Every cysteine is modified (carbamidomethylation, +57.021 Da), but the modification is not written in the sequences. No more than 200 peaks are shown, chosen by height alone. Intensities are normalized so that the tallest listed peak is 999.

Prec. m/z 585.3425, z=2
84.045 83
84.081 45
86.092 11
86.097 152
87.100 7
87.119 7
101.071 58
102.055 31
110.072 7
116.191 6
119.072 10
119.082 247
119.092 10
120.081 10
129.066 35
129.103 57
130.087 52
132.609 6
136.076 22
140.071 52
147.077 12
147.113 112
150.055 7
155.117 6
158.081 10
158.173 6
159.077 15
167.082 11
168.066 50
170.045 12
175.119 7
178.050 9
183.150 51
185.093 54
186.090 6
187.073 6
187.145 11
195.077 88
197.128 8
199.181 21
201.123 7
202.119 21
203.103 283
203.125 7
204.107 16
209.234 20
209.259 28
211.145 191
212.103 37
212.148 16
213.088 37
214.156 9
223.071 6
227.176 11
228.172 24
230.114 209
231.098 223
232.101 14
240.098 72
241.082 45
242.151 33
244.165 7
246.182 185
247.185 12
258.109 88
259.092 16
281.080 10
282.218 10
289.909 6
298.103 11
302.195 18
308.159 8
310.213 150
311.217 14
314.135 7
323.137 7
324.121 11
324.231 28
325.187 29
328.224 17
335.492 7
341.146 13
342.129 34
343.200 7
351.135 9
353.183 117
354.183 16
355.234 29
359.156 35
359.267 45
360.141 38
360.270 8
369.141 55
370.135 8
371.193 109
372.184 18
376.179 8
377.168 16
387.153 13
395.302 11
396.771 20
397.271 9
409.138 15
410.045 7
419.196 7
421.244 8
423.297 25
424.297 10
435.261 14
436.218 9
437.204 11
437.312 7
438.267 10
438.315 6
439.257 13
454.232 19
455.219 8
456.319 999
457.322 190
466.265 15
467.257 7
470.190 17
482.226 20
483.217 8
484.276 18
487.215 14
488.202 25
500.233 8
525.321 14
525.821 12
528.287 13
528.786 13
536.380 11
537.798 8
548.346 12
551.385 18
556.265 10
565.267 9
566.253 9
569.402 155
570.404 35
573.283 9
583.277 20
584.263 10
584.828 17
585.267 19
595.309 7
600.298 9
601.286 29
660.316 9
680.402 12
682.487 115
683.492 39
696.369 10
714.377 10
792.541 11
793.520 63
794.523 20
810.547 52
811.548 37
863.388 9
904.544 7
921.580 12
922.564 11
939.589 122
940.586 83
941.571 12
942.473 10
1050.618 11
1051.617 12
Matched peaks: y4 = 456.32; a2 = 203.10; b2 = 231.10; internal EQ-CO = 230.11; internal IP = 211.15; y4 isotope = 457.32; y2 = 246.18; y5 = 569.40; L/I immonium = 86.10; internal PLV = 310.21; y8 = 939.59; internal EQL-H2O = 353.18; y6 = 682.49; y1 = 147.11; internal EQL = 371.19; internal EQ = 258.11; E-H2O immonium = 84.05; y8 isotope = 940.59; internal EQ-H2O = 240.10; y7-NH3 = 793.52; Q immonium = 101.07; y1-H2O = 129.10; internal Q(+0.98)EQ-H2O = 369.14; y1-NH3 = 130.09; y7 = 810.55; internal IP-CO = 183.15; K-NH3 immonium = 84.08; y3 = 359.27; internal Q(+0.98)E-H2O = 241.08; y6 isotope = 683.49; b3 = 360.14; y7 isotope = 811.55; b2-H2O = 213.09; y5 isotope = 570.40; b3-H2O = 342.13; internal QL = 242.15; E immonium = 102.06; internal QLI = 355.23; b5 = 601.29; internal LIP = 324.23; b4 = 488.20; internal IPLV = 423.30; y2-H2O = 228.17; internal LI-CO = 199.18; b5-H2O = 583.28; y7-NH3 isotope = 794.52; internal EQLI = 484.28; b4-H2O = 470.19; internal EQL-H2O isotope = 354.18; a2 isotope = 204.11; internal IP isotope = 212.15; internal Q(+0.98)E = 259.09; b2 isotope = 232.10; internal PLV isotope = 311.22; internal Q(+0.98)EQ = 387.15; y2 isotope = 247.19; y8-H2O = 921.58; y9-H2O isotope = 1051.62; y8-NH3 = 922.56; internal LI = 227.18; y9-H2O = 1050.62; internal IPLV isotope = 424.30; internal QL-CO = 214.16; y3 isotope = 360.27; internal Q(+0.98)EQL = 500.23; internal LIPL = 437.31; L/I immonium isotope = 87.10
Likeliest peptide: TQ(+0.98)EQLIPLVK, probability 95%
PTMs: deamidation on Q2
Formula: C53H92N12O17
Error: +0.1 ppm
Bond coverage: 8 of 9
Source protein: Apolipoprotein A-II (APOA2, A0A384CVS6)
Order not fixed by the main ion series: T1-Q2

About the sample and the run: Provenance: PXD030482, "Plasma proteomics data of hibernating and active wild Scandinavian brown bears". Taxonomy: Ursus arctos arctos. EDTA plasma denatured with deoxycholate, reduced, alkylated, 50K MWCO filtration, permeate trypsin digested, StageTip desalted; nanoLC (C18, 60 min gradient) Q Exactive HF, data-dependent top-20 HCD, positive mode. The sample: material: blood plasma (EDTA); extract: 50K MWCO filter permeate. The proteins underwent trypsin digestion. The peptide ions were fragmented by HCD; the mass spectrometer was Q Exactive HF.